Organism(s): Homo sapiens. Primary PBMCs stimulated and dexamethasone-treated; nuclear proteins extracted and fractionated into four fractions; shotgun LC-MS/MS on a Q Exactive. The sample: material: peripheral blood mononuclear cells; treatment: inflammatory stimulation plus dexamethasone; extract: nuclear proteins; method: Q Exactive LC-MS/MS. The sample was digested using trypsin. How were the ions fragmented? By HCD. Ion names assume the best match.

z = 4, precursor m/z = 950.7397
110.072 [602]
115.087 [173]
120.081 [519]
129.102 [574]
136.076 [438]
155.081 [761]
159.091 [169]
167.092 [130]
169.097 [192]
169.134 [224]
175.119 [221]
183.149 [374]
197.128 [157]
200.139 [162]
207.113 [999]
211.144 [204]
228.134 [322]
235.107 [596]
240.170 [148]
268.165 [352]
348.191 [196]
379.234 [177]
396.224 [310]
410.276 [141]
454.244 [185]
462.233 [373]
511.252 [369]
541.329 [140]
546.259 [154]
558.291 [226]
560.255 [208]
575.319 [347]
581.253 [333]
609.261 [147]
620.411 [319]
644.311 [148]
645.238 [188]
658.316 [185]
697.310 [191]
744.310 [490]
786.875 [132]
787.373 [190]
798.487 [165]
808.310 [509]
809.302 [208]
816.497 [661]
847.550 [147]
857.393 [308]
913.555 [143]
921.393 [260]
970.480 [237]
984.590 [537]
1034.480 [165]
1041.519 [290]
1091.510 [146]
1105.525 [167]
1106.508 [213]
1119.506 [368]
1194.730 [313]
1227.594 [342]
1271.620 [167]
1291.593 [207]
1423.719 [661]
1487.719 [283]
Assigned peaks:
175.12 y1+ +R
645.24 y4+ +YC(+57.02)M(+15.99)
808.31 y5+ +Y
921.39 y6+ +I
1034.48 y7+ +L
1105.53 y8+ +A
1291.59 y9+ +W
1487.72 y11+ +PV
235.11 b2+ +SF
348.19 b3+ +L
462.23 b4+ +N
575.32 b5+ +I
816.50 b7+ +KL
913.56 b8+ +P
984.59 b9+ +A
541.33 b10++ +P
1194.73 b11+ +L
581.25 y4-CH4SO+
744.31 y5-CH4SO+
857.39 y6-CH4SO+
970.48 y7-CH4SO+
1041.52 y8-CH4SO+
1227.59 y9-CH4SO+
1423.72 y11-CH4SO+
558.29 b5-NH3+
798.49 b7-H2O+
207.11 a2+
155.08 internal PG
169.10 internal PA
169.13 internal PV-CO
183.15 internal LP-CO
197.13 internal PV
200.14 internal LN-CO
211.14 internal LP
228.13 internal LN
268.17 internal LPG
379.23 internal LPAP
396.22 internal PGLQ
410.28 internal KLPA
454.24 internal PVWA
511.25 internal PGLQD
110.07 H immonium
120.08 F immonium
136.08 Y immonium
159.09 W immonium
Likeliest peptide: SFLNIKLPAPLPGLQDGEVEGHPVWALIYYC(+57.02)M(+15.99)R [secure, 99%]
Mods: carbamidomethylation on C31 and oxidation on M32
Elemental formula: C176H267N43O47S2
Calculated mass: 3798.9266 Da
Share of listed intensity explained: 79%
Bonds covered: 17 of 32
Organism: Homo sapiens
Measured neutral mass: 3798.930 Da
Order taken from the database: S1-F2, K6-L7, P12-H22, P23-V24, Y30-M32